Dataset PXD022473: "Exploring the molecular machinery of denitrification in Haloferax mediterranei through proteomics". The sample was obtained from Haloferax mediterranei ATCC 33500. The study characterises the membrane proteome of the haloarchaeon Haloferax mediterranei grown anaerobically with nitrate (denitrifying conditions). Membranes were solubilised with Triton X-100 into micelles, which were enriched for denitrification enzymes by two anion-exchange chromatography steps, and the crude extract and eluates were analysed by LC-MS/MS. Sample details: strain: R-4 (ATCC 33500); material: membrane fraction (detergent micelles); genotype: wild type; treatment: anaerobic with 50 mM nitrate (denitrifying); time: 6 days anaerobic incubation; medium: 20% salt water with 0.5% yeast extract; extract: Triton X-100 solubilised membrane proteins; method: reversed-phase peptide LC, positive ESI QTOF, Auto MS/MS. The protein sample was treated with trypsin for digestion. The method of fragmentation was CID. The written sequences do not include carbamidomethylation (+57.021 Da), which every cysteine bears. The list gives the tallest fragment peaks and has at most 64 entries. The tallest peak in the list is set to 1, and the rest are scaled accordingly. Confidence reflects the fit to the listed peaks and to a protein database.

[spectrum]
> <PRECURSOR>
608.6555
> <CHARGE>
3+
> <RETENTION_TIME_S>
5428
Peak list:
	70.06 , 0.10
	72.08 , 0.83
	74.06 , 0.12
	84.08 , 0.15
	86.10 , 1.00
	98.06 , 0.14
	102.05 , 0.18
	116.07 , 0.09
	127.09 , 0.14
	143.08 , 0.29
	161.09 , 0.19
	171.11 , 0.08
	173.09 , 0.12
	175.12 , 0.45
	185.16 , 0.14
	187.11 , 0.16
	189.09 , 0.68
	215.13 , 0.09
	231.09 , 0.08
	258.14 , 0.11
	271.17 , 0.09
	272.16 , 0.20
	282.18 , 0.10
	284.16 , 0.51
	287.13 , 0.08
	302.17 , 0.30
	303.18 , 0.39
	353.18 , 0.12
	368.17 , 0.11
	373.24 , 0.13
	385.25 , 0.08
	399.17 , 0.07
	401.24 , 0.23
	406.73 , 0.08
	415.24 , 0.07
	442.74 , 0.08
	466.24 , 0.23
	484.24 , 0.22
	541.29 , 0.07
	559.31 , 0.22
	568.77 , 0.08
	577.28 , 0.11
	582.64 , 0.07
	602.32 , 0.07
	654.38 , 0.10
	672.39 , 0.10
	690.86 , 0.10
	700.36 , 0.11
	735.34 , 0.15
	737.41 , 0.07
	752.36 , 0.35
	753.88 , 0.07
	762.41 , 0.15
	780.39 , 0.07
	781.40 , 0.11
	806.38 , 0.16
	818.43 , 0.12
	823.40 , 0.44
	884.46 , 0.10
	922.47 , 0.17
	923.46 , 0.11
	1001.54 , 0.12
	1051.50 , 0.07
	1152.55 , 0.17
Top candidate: STIVSAITEVADK[Carbamyl]YQR (very likely)
PTMs: carbamylation on K13
Chemical formula: C78H130N22O28
Precursor error: +1.2 ppm
Intensity explained: 68%
Cleavages seen: 12 of 15
Source protein: CBS domain-containing protein (cbs, I3R769)
Observed mass: 1822.945 Da
Matched peaks:
72.08  V immonium
86.10  L/I immonium
102.05  E immonium
161.09  a2
175.12  y1
187.11  VS internal
189.09  b2
231.09  TE internal
258.14  VSA internal
272.16  SAI internal
284.16  b3-H2O
302.17  b3
303.18  y2
368.17  y5-NH3^2
401.24  b4
466.24  y3
541.29  b6-H2O
559.31  b6
654.38  b7-H2O
672.39  b7
735.34  y5-NH3
752.36  y5
806.38  y6-NH3
818.43  y14^2
823.40  y6
884.46  b9-H2O
922.47  y7
1001.54  b10
1051.50  y8
1152.55  y9